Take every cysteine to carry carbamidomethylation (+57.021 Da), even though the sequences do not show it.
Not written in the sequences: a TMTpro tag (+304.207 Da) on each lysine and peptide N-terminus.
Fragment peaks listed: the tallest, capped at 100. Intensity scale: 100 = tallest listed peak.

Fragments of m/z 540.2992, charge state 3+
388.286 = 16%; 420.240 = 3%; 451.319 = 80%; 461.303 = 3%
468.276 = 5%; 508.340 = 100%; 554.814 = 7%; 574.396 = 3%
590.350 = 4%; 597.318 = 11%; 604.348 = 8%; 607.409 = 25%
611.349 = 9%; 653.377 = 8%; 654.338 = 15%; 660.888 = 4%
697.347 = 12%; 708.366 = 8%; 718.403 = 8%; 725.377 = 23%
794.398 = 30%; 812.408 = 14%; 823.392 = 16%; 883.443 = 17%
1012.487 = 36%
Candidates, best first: {"YEGASAEVGK": 0.99}
PTMs: only the fixed ones
Formula: C59[13C]14H117N13[15N]4O23
Theoretical neutral mass: 1617.8859 Da
Error: -6.3 ppm
Share of listed intensity explained: 77%
Backbone bonds with an ion: 9 of 9
Organism: Homo sapiens
Precursor neutral mass: 1617.876 Da
Order not shown by the fragments: none
Marked peaks:
mz,ion
451.319,y1 +K
508.340,y2 +G
607.409,y3 +V
468.276,b1 +Y
597.318,b2 +E
654.338,b3 +G
725.377,b4 +A
812.408,b5 +S
883.443,b6 +A
1012.487,b7 +E
794.398,b5-H2O

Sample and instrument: The sample originates from Homo sapiens. Enzymatic digestion was performed using trypsin. Instrument: Q Exactive.